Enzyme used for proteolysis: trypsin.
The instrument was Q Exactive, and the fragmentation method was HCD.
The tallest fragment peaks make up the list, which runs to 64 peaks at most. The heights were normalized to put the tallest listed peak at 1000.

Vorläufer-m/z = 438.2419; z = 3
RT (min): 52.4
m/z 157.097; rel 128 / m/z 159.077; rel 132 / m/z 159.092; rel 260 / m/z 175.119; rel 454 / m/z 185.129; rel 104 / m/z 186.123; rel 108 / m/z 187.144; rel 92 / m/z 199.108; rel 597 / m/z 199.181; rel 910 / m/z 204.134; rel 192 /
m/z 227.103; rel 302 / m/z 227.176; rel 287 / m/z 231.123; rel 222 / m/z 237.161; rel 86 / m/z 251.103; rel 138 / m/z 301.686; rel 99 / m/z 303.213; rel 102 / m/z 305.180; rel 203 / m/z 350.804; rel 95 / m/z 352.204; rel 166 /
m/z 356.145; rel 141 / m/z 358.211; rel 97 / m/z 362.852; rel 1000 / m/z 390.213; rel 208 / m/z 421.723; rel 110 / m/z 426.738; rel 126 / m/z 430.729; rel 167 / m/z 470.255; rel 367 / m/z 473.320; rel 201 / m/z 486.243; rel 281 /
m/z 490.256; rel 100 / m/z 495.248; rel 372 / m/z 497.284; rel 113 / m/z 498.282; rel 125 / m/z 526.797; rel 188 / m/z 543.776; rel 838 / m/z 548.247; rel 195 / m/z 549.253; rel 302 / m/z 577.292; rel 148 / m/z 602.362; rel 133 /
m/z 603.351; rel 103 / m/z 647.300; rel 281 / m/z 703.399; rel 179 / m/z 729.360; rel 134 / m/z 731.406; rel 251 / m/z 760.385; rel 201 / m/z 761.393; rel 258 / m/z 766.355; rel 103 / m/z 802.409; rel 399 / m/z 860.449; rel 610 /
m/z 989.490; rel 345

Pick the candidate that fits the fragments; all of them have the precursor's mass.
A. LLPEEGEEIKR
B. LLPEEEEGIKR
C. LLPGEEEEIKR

Best fit: B
How many b and y ions match? 9 for A, 13 for B and 6 for C.

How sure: secure
Peak labels: 175.119 -> y1; 199.108 -> int. PE-CO; 199.181 -> a2; 227.103 -> int. PE; 227.176 -> b2; 237.161 -> y4++; 301.686 -> y5++; 303.213 -> y2; 356.145 -> int. PEE; 362.852 -> y9+++; 421.723 -> y7-H2O++; 430.729 -> y7++; 473.320 -> y4; 486.243 -> y8-H2O++; 495.248 -> y8++; 543.776 -> y9++; 602.362 -> y5; 731.406 -> y6; 860.449 -> y7; 989.490 -> y8